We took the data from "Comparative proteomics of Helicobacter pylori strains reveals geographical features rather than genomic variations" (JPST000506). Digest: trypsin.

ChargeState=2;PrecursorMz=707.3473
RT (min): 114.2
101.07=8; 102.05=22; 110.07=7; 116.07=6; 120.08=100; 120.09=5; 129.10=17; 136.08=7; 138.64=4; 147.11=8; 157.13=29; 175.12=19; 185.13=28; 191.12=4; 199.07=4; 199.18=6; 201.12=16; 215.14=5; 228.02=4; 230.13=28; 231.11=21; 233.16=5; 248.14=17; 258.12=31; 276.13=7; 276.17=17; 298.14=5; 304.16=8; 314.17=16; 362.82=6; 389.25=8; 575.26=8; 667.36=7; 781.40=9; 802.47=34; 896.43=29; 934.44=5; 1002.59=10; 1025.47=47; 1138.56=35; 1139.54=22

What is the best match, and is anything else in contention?
QFIEDNFMITR (confidence 0.85); else QFLEDNFMITR (confidence 0.15)
The I/L forms fit the peaks equally well.

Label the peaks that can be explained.
101.07 a1, 102.05 imm. E, 120.08 imm. F, 175.12 y1, 215.14 int. IT, 248.14 a2, 258.12 b2-H2O, 276.13 b2, 276.17 y2, 389.25 y3, 667.36 y5, 781.40 y6, 896.43 y7, 1025.47 y8, 1138.56 y9